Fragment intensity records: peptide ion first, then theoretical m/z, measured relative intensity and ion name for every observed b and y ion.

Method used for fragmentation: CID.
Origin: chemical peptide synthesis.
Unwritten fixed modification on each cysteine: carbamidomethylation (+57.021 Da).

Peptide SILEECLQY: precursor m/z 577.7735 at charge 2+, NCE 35
(973.466, 100) b8
(954.424, 53) y7
(845.407, 37) b7
(841.340, 17) y6
(732.323, 5) b6
(712.297, 5) y5
(583.254, 1) y4
(572.293, 1) b5
(443.250, 12) b4
(423.224, 15) y3
(314.207, 19) b3
(310.140, 6) y2
(201.123, 24) b2
(182.081, 49) y1

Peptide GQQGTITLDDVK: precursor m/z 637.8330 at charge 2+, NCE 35
(1128.553, 13) b11
(1089.579, 65) y10
(1029.485, 15) b10
(961.520, 100) y9
(914.458, 10) b9
(904.499, 21) y8
(803.451, 48) y7
(799.431, 11) b8
(690.367, 98) y6
(686.347, 6) b7
(609.322, 2) y11 2+
(589.319, 25) y5
(585.299, 21) b6
(545.293, 94) y10 2+
(476.235, 27) y4
(472.215, 10) b5
(452.753, 1) y8 2+
(402.229, 1) y7 2+
(371.167, 4) b4
(361.208, 10) y3
(314.146, 12) b3
(246.181, 13) y2
(186.087, 7) b2

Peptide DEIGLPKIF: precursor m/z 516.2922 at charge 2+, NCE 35
(866.498, 35) b8
(787.508, 35) y7
(753.414, 5) b7
(674.424, 100) y6
(625.319, 1) b6
(617.402, 10) y5
(528.266, 32) b5
(504.318, 100) y4
(458.779, 1) y8 2+
(433.753, 6) b8 2+
(415.182, 14) b4
(407.265, 2) y3
(394.257, 20) y7 2+
(377.211, 1) b7 2+
(358.161, 33) b3
(309.205, 1) y5 2+
(279.170, 3) y2
(245.077, 50) b2
(166.086, 10) y1

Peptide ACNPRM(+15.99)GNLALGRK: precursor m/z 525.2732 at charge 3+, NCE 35
(1101.493, 1) b10
(1030.456, 1) b9
(975.540, 1) y9
(917.372, 2) b8
(828.505, 1) y8
(803.329, 3) b7
(771.484, 2) y7
(751.888, 3) y13 2+
(746.307, 1) b6
(714.353, 5) b13 2+
(671.872, 100) y12 2+
(657.441, 8) y6
(636.303, 2) b12 2+
(614.851, 60) y11 2+
(607.792, 11) b11 2+
(599.272, 3) b5
(566.324, 4) y10 2+
(551.250, 14) b10 2+
(544.357, 27) y5
(515.732, 80) b9 2+
(488.274, 7) y9 2+
(473.319, 24) y4
(459.189, 7) b8 2+
(443.171, 1) b4
(402.168, 1) b7 2+
(386.245, 2) y7 2+
(360.235, 11) y3
(346.118, 3) b3
(329.224, 4) y6 2+
(303.214, 2) y2
(300.140, 3) b5 2+
(272.682, 2) y5 2+
(237.163, 2) y4 2+
(232.075, 17) b2
(152.111, 1) y2 2+

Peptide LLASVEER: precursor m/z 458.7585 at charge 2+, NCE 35
(803.426, 3) y7
(742.398, 1) b7
(690.342, 100) y6
(619.305, 19) y5
(613.356, 1) b6
(532.273, 7) y4
(484.313, 3) b5
(433.204, 12) y3
(402.217, 1) y7 2+
(385.245, 3) b4
(345.674, 2) y6 2+
(310.156, 1) y5 2+
(304.162, 3) y2
(298.213, 9) b3
(266.640, 1) y4 2+
(227.175, 34) b2
(175.119, 1) y1

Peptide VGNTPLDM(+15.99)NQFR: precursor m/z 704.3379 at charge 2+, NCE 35
(1308.600, 1) y11
(1251.579, 1) y10
(1233.557, 2) b11
(1137.536, 5) y9
(1086.488, 3) b10
(1036.488, 100) y8
(958.430, 1) b9
(939.435, 5) y7
(844.387, 2) b8
(826.351, 19) y6
(711.324, 7) y5
(697.352, 3) b7
(654.804, 9) y11 2+
(626.293, 3) y10 2+
(582.325, 2) b6
(569.271, 12) y9 2+
(564.289, 14) y4
(518.748, 30) y8 2+
(470.221, 1) y7 2+
(469.241, 1) b5
(450.246, 2) y3
(372.188, 15) b4
(322.187, 5) y2
(271.140, 3) b3

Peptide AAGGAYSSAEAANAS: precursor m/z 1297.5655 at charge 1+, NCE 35
(1226.528, 1) y14
(1192.523, 100) b14
(1155.491, 7) y13
(1121.486, 29) b13
(1098.470, 1) y12
(1041.448, 1) y11
(1007.443, 34) b12
(970.411, 4) y10
(936.406, 26) b11
(865.369, 19) b10
(807.348, 5) y9
(736.326, 4) b9
(720.316, 3) y8
(665.289, 2) b8
(633.284, 1) y7
(578.257, 2) b7
(562.247, 1) y6
(491.225, 2) b6
(433.204, 1) y5
(362.167, 1) y4

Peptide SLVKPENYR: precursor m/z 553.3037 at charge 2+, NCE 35
(1018.568, 1) y8
(931.488, 1) b8
(905.484, 8) y7
(806.416, 18) y6
(768.425, 1) b7
(678.321, 100) y5
(654.382, 1) b6
(581.268, 2) y4
(525.340, 2) b5
(509.788, 2) y8 2+
(466.248, 1) b8 2+
(453.246, 12) y7 2+
(452.225, 4) y3
(428.287, 1) b4
(403.711, 18) y6 2+
(384.716, 1) b7 2+
(339.664, 2) y5 2+
(338.182, 1) y2
(300.192, 4) b3
(291.138, 1) y4 2+
(263.173, 1) b5 2+
(201.123, 8) b2
(175.119, 1) y1

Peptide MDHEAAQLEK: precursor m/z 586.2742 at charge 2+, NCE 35
(1040.501, 3) y9
(1025.436, 10) b9
(925.474, 4) y8
(896.393, 6) b8
(788.415, 24) y7
(783.309, 6) b7
(659.372, 24) y6
(655.250, 4) b6
(588.335, 1) y5
(520.754, 11) y9 2+
(517.298, 4) y4
(513.221, 11) b9 2+
(513.176, 11) b4
(463.241, 100) y8 2+
(448.700, 1) b8 2+
(392.158, 1) b7 2+
(389.239, 5) y3
(384.134, 8) b3
(330.190, 1) y6 2+
(328.129, 1) b6 2+
(276.155, 3) y2
(247.075, 1) b2